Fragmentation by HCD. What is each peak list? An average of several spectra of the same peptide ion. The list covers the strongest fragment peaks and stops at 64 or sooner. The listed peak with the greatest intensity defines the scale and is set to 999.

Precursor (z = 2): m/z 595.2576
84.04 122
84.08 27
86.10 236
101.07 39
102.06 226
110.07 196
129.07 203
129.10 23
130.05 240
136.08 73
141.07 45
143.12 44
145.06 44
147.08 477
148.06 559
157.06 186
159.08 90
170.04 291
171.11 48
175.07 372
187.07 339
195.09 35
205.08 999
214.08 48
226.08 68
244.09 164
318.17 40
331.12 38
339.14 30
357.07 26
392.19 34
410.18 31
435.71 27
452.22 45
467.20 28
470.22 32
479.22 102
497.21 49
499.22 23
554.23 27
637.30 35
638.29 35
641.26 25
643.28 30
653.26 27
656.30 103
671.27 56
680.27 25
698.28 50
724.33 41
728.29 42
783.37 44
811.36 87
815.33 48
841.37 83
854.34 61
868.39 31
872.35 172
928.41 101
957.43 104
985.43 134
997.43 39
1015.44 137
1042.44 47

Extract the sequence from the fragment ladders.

Precursor m/z 595.2576, charge 2+, neutral mass 1188.501 Da.

y series read C-terminus first; origin at water plus a proton (19.018):
y1 148.06: +129.04 = E
y2 205.08: +57.02 = G
y3 318.17: +113.09 = L/I
y(n) 656.30: +338.13 = a gap that this step does not resolve
y(n) 841.37: +185.07 = a gap that could be A + N, or G + Q
y(n) 928.41: +87.04 = S
y(n) 1015.44: +87.03 = S
The whole peptide (MH+) lies 174.07 above the last y ion, matching possibly S + S

Stepping through the b ions from the N-terminus, beginning from a proton (1.007):
b2 175.07: +174.06 = a gap that could be A + C, or S + S
b(n) 671.27: +496.20 = a gap that this step does not resolve
b(n) 728.29: +57.02 = G
b(n) 815.33: +87.04 = S
b(n) 872.35: +57.02 = G
b(n) 985.43: +113.08 = L/I
b(n) 1042.44: +57.01 = G
Interval from the last b ion to the full peptide (MH+ less H2O): 129.06 = E

From b 671.27, y 656.30 and the neutral mass: 137.05 = H

Combined: (174.06 Da)SS(185.07 Da)HGSGLGE. These steps give only the mass of each gap. Mass does not tell L from I, so L stands for either.

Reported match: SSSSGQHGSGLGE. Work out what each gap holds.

SS accounts for the 174.06 gap (calc. 174.064).
GQ accounts for the 185.07 gap (calc. 185.080).
Its calculated mass is 1188.501 Da, and the precursor gives 1188.501.

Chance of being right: 99%
Fragment matches: imm. E-H2O at 84.04, imm. L/I at 86.10, imm. Q at 101.07, imm. E at 102.06, imm. H at 110.07, y1-H2O at 130.05, int GL-CO at 143.12, int SG at 145.06, a2 at 147.08, y1 at 148.06, b2-H2O at 157.06, int GL at 171.11, b2 at 175.07, y2-H2O at 187.07, int HG at 195.09, y2 at 205.08, b3-H2O at 244.09, y3 at 318.17, b4-H2O at 331.12, int HGSG at 339.14, int SGQH at 410.18, y11-H2O^2 at 499.22, y7-H2O at 638.29, a7 at 643.28, b7-H2O at 653.26, y7 at 656.30, b7 at 671.27, b8 at 728.29, b9 at 815.33, y9 at 841.37, b10-H2O at 854.34, b10 at 872.35, y10 at 928.41, a11 at 957.43, b11 at 985.43, y11-H2O at 997.43, y11 at 1015.44, b12 at 1042.44